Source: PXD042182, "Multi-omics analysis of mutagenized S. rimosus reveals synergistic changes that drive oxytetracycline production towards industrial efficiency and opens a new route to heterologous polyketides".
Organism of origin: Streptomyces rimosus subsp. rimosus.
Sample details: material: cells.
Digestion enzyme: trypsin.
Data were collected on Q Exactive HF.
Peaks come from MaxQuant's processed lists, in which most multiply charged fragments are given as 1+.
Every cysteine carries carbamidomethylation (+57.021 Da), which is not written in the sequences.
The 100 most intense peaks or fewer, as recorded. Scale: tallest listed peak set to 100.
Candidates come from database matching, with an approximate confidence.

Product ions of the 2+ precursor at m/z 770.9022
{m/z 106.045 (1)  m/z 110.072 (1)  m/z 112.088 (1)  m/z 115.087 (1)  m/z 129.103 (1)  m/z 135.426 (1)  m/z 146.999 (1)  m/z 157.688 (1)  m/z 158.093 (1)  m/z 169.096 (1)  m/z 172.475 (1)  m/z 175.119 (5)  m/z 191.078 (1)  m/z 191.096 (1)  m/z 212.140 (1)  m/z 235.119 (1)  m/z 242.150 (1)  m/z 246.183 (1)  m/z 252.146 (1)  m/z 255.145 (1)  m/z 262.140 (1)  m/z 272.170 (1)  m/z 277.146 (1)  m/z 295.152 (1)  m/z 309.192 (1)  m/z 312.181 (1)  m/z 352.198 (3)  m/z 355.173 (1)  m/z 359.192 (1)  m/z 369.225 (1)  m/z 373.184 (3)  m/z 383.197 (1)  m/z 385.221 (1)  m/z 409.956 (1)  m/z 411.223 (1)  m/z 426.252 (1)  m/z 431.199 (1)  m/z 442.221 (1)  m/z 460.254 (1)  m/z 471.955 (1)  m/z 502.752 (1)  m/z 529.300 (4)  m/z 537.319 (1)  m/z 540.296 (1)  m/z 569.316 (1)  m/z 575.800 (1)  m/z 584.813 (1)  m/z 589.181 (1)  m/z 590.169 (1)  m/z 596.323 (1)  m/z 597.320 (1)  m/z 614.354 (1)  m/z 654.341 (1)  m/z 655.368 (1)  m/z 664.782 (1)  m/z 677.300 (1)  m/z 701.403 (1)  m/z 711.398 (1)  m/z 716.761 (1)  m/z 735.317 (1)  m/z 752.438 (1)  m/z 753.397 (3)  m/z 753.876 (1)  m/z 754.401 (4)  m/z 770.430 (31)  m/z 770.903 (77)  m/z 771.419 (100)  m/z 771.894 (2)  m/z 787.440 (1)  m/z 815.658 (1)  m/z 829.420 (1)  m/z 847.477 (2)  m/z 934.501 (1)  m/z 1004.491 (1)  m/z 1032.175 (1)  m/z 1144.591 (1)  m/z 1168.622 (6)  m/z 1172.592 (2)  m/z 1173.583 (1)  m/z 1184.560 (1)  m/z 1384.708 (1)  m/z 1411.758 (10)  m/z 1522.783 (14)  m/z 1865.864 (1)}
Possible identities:
  ESRPHSPAAAPAPPR 99%
Formula: C66H105N23O20 | Mass error: -0.5 ppm | Share of listed intensity explained: 40% | Cleavages seen: 8 of 14 | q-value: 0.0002 | Source protein: histidine kinase (barA1, A0ABY3YRU7) | Protein positions: 1134-1148 | Taxon: Streptomyces rimosus | Precursor neutral mass: 1539.790 Da
Fragment assignments:
ion	m/z
prec²⁺	770.903
y14	1411.758
y12	1168.622
y1	175.119
b3	373.184
y3-NH3	352.198
b12	1172.592
y9	847.477
a12	1144.591
immonium H	110.072
immonium R-NH3	112.088
y10	934.501
y3	369.225
b10²⁺	502.752
y12²⁺	584.813
internal-PH	235.119
b10	1004.491
y2	272.170
y5	537.319
y2-NH3	255.145
b3-H2O	355.173
b6-NH3	677.300
internal-PA	169.096
y12-H2O²⁺	575.800
y1-NH3	158.093